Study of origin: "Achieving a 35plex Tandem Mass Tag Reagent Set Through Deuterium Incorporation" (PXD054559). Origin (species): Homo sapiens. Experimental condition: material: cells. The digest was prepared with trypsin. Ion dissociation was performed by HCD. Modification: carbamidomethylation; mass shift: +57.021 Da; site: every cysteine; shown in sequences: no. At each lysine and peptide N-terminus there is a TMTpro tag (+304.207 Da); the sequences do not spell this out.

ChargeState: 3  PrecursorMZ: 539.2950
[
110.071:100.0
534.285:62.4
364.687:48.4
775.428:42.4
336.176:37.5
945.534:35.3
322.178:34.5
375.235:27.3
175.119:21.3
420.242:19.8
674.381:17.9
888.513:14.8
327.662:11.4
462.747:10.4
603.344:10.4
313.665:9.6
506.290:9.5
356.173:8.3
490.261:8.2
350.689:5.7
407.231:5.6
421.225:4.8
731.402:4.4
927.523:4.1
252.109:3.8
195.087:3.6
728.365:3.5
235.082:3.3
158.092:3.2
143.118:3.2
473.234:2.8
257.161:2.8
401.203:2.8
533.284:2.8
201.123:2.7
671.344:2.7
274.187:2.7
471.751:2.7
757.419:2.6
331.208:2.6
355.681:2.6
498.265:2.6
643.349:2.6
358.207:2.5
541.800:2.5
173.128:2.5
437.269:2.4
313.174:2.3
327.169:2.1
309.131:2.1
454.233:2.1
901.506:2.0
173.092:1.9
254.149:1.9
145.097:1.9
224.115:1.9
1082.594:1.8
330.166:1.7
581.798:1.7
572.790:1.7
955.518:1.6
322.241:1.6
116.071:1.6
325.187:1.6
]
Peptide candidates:
1. DNHGLTALDTVR (0.99)
Elemental formula: C62[13C]7H115N19[15N]2O23
Theoretical neutral mass: 1614.8650 Da
Explained intensity: 86%
Cleavages seen: 11 of 11
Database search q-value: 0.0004
Protein: Ankyrin repeat and SAM domain-containing protein 1A (ANKS1A, Q92625)
Neutral mass: 1614.863 Da
Stretches of unproven order: none
Annotation:
110.071: immonium H
145.097: int TA-CO
158.092: y1-NH3
173.092: int TA
173.128: int TV-CO
175.119: y1
195.087: int HG
201.123: int TV
224.115: int NH-CO
252.109: int NH
257.161: y2-NH3
274.187: y2
309.131: int NHG
327.169: b3-H2O 2+
327.662: b3-NH3 2+
330.166: int LDT
336.176: b3 2+
355.681: b4-H2O 2+
356.173: b4-NH3 2+
358.207: y3-NH3
364.687: b4 2+
375.235: y3
401.203: int TALD
420.242: b1
421.225: b5 2+
462.747: b6-H2O 2+
471.751: b6 2+
473.234: y4-NH3
490.261: y4
498.265: b7-H2O 2+
506.290: a2
534.285: b2
541.800: y10 2+
603.344: y5
643.349: a3
671.344: b3
674.381: y6
728.365: b4
757.419: y7-H2O
775.428: y7
888.513: y8
927.523: y9-H2O
945.534: y9
1082.594: y10